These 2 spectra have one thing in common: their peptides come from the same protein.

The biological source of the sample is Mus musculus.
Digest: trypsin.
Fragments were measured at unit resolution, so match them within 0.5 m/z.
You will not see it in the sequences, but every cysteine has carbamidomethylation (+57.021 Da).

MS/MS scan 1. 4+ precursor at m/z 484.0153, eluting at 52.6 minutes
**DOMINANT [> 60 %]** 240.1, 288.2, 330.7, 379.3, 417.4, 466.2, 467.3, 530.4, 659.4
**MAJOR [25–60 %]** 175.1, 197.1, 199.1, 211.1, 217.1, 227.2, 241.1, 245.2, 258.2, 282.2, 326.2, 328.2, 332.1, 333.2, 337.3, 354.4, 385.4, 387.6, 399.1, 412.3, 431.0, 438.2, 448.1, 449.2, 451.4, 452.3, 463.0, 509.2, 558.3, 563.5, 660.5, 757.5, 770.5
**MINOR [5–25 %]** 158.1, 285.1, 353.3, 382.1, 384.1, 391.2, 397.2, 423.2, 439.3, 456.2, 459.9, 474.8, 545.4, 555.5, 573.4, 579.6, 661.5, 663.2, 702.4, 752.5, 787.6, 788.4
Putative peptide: EKTQSKPFSIQELELR
ID confidence: almost certain
Annotation: 158.1 y1-17, 175.1 y1, 258.2 b2, 288.2 y2, 417.4 y3, 530.4 y4, 659.4 y5, 660.5 y5+i, 702.4 b6 or b12^2, 787.6 y6

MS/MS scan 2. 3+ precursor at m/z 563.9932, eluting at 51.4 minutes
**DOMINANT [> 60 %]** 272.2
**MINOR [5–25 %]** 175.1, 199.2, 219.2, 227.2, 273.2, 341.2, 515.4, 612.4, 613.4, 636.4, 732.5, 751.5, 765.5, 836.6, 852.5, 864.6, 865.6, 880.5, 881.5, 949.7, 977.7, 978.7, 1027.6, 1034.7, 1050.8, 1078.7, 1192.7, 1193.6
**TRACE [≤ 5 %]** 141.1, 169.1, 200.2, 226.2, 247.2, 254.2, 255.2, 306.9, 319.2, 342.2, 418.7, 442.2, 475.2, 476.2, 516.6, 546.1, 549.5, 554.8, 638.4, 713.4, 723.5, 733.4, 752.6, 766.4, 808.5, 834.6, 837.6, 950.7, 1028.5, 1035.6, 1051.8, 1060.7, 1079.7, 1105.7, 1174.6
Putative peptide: LLSPRPSLLTPAGDPR
ID confidence: almost certain
Annotation: 175.1 y1, 199.2 a2, 227.2 b2, 254.2 y2-18, 255.2 y2-17, 272.2 y2, 515.4 y5, 549.5 b5-18, 612.4 y6, 613.4 y6+i, 636.4 a6, 713.4 y7, 732.5 y14^2, 751.5 b7, 752.6 b7+i, 864.6 b8, 865.6 b8+i, 977.7 b9, 978.7 b9+i, 1060.7 b10-18, 1078.7 b10, 1079.7 b10+i, 1105.7 y11-18

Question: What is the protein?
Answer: Nuclear receptor corepressor 2 (Ncor2, Q9WU42).